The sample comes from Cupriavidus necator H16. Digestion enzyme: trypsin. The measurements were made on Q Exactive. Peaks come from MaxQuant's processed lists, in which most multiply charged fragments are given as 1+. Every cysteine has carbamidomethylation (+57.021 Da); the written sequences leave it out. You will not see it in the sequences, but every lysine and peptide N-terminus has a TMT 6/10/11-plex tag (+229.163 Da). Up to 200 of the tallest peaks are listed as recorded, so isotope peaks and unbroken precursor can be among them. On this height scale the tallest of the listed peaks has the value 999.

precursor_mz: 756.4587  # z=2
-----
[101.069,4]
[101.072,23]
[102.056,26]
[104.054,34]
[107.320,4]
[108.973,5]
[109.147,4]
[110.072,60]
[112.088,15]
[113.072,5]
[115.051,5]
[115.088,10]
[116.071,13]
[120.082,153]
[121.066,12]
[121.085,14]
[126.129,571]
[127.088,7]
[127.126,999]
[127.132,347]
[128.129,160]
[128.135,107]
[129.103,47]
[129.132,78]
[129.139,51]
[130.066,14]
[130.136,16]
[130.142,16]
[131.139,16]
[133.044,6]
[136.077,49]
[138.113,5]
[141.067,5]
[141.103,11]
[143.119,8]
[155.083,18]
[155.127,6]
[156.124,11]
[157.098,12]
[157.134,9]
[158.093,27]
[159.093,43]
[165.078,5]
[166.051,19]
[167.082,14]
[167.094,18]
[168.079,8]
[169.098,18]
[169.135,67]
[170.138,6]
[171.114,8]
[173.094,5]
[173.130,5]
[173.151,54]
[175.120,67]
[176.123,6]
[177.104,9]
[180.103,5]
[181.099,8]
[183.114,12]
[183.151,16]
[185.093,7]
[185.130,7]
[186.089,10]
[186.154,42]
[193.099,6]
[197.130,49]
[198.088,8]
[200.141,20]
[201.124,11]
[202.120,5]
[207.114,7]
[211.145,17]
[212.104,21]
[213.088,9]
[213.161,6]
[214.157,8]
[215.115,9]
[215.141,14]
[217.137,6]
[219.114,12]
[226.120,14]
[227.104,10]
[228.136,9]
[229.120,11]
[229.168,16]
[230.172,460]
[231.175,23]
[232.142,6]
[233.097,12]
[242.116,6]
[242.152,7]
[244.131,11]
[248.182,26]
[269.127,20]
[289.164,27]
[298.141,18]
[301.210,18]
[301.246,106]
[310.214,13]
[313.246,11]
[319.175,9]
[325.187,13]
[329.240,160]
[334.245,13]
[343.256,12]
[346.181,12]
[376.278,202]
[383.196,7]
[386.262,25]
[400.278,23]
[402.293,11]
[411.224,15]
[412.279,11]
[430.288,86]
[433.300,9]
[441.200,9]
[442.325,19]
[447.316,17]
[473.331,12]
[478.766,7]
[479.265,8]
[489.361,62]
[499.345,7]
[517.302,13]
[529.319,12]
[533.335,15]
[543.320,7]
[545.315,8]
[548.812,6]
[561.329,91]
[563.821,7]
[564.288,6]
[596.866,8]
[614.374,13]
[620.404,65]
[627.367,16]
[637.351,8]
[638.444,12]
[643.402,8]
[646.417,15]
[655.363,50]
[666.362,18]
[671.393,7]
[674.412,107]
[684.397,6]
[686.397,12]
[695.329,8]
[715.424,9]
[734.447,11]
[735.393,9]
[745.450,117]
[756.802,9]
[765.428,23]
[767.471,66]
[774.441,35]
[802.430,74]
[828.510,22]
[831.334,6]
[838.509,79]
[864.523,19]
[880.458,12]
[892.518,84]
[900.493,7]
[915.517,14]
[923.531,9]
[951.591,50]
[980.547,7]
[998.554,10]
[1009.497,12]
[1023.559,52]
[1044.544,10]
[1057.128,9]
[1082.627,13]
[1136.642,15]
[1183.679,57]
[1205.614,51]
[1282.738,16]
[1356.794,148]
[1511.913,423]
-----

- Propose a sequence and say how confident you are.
  VTMLAFMIK
Est. probability: 99%

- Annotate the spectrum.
  immonium M at 104.05 | immonium F at 120.08 | immonium F iso1 at 121.09 | reporter ion at 126.13 | reporter ion at 127.13 | reporter ion at 127.13 | reporter ion at 128.13 | reporter ion at 128.14 | reporter ion at 129.13 | reporter ion at 129.14 | reporter ion at 130.14 | reporter ion at 130.14 | reporter ion at 131.14 | whole tag at 230.17 | whole tag iso1 at 231.18 | a1 at 301.25 | b1 at 329.24 | int(TML) at 346.18 | y1 at 376.28 | a2 at 402.29 | b2-H2O at 412.28 | b2 at 430.29 | y2 at 489.36 | a3 at 533.34 | b3-H2O at 543.32 | b3 at 561.33 | y3 at 620.40 | a4 at 646.42 | b4 at 674.41 | b5 at 745.45 | y4 at 767.47 | y5 at 838.51 | a6 at 864.52 | b6 at 892.52 | y6 at 951.59 | b7 at 1023.56 | y7 at 1082.63 | b8 at 1136.64 | y8 at 1183.68 | precursor at 1511.91

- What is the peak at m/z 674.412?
  At m/z 674.412: b4, corresponding to the first 4 residues (VTML), charge 1+.

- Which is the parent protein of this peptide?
  Dihydrolipoyllysine-residue acetyltransferase component of pyruvate dehydrogenase complex (pdhB, Q59098), residues 382 to 390; the same sequence is also encoded elsewhere (other genes: 1).

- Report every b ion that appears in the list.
  b1, b2, b3, b4, b5, b6, b7 and b8.

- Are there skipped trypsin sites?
  It has none.